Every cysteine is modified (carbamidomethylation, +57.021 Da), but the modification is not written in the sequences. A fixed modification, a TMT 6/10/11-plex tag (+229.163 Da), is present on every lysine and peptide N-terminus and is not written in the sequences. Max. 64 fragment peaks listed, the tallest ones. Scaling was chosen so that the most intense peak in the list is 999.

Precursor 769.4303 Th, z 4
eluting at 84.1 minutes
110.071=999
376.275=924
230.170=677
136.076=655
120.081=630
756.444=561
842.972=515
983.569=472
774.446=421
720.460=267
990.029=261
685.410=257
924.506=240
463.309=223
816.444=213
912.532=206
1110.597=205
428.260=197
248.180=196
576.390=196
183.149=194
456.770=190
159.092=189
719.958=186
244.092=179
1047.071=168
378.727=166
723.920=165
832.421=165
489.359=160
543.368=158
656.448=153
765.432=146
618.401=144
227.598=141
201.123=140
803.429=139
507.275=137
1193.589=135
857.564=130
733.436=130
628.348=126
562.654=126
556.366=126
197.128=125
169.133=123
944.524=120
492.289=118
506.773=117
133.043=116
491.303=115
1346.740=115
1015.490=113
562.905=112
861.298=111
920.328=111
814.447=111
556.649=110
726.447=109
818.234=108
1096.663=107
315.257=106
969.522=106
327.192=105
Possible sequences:
* VLNEAVGALMYHTITLTREDLEK: 98%
Mass error: +1.1 ppm; Matched intensity: 52%; Precursor neutral mass: 3073.692 Da; Order not shown by the fragments: V1-N3, I14-E19, L21-E22
Explained peaks: 110.071 -> immonium H | 136.076 -> immonium Y | 230.170 -> tag ion | 244.092 -> NE internal | 376.275 -> y1 | 556.366 -> b3 | 618.401 -> y3 | 685.410 -> b4 | 723.920 -> y10(2+) | 733.436 -> y4 | 756.444 -> b5 | 765.432 -> y11-18(2+) | 774.446 -> y11(2+) | 842.972 -> y12(2+) | 912.532 -> b7 | 924.506 -> y13(2+) | 983.569 -> b8 | 990.029 -> y14(2+) | 1096.663 -> b9 | 1110.597 -> y17(2+)

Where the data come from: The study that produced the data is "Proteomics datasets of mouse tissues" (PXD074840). Sample organism: Mus musculus. Sample conditions: strain: C57BL/6N; sex: male and female mixed in TMT set. Protease used: trypsin. The spectra come from Orbitrap Exploris 240, and fragmentation was by HCD.